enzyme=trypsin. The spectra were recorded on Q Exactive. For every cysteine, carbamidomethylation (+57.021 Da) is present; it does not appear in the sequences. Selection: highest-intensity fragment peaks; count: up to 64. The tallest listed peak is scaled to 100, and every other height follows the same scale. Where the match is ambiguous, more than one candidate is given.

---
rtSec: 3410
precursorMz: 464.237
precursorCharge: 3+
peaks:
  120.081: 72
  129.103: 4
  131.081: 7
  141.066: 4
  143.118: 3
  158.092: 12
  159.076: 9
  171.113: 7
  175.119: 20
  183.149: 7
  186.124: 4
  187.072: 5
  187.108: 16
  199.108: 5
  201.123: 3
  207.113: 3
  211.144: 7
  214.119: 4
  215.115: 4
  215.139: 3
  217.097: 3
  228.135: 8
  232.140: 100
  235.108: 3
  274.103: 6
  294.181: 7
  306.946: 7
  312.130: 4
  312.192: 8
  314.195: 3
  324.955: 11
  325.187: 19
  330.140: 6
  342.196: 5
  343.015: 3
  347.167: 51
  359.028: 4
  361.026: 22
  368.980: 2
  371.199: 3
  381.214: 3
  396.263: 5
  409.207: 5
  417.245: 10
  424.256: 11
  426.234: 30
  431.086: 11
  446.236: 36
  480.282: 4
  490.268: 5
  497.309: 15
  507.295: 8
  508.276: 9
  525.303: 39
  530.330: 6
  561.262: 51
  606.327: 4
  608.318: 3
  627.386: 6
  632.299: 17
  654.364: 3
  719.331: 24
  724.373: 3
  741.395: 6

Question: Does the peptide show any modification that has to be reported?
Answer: No.

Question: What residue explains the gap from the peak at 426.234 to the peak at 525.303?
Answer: The spacing comes out at 99.069. That corresponds to valine (V), residue mass 99.068.

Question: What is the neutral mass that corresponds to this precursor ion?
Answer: A neutral mass of 1389.689 Da follows from (m/z − 1.00728) × 3.

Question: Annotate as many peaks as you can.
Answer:
mz,ion
120.081,Imm-F
131.081,internal-SA-CO
141.066,internal-SA-H2O
158.092,y1-NH3
159.076,internal-SA
171.113,a2
175.119,y1
183.149,internal-PL-CO
186.124,internal-NV-CO
187.072,internal-AD
199.108,b2
207.113,internal-FS-CO
211.144,internal-PL
214.119,internal-NV
215.115,y2-NH3
217.097,internal-FS-H2O
228.135,internal-LN
232.140,y2
235.108,internal-FS
274.103,internal-SAD
294.181,b3-H2O
312.192,b3
325.187,internal-PLN
330.140,y3-NH3
347.167,y3
409.207,b4-NH3
424.256,internal-PLNV
426.234,b4
446.236,y4
497.309,a5
507.295,b5-H2O
508.276,b5-NH3
525.303,b5
561.262,y5
632.299,y6
654.364,b6-H2O
719.331,y7
741.395,b7-H2O

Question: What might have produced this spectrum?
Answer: TPLNVFSADVDGR
How sure: confident
Alternative assignments: none close

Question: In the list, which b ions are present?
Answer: b2, b3, b4 and b5.

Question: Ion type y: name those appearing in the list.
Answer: y1, y2, y3, y4, y5, y6 and y7.

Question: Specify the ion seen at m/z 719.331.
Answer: At m/z 719.331: y7, corresponding to the last 7 residues (SADVDGR), charge 1+.